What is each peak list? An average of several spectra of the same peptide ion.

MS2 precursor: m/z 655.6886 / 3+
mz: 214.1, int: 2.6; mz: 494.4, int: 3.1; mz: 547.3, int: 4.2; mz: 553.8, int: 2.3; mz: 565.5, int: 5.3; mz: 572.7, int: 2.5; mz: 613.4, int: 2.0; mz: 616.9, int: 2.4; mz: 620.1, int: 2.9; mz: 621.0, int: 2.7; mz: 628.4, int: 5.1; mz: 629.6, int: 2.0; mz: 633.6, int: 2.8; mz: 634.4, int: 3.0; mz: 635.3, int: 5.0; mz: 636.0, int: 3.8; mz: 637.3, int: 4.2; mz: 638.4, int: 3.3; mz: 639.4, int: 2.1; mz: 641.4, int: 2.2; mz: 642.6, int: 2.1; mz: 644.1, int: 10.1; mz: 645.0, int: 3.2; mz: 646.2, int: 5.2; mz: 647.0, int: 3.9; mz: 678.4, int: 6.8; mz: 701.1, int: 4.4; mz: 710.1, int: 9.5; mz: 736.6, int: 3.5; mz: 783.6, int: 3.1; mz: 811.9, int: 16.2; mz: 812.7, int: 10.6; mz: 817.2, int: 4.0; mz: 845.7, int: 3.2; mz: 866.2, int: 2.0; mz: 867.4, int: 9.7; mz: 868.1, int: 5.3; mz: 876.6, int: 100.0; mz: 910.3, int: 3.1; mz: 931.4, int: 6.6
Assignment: NVEGFSPKPMTVLASLFK (secure)
Molecular formula: C91H145N21O25S
Calculated monoisotopic mass: 1964.0441 Da
Matched intensity: 63%
Stretches of unproven order: N1-V2, P7-K8, P9-V12, S15-K18
Peak annotations: 494.4 y(4); 565.5 y(5); 678.4 y(6); 553.8 y(10)²⁺; 710.1 y(13)²⁺; 783.6 y(14)²⁺; 811.9 y(15)²⁺; 876.6 y(16)²⁺; 214.1 b(2); 634.4 b(6); 644.1 b(12)²⁺; 736.6 b(14)²⁺; 867.4 y(16)-H2O²⁺

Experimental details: The sample was taken from Rattus norvegicus. Fragmentation was done with CID. Fragment tolerance: 0.5 m/z.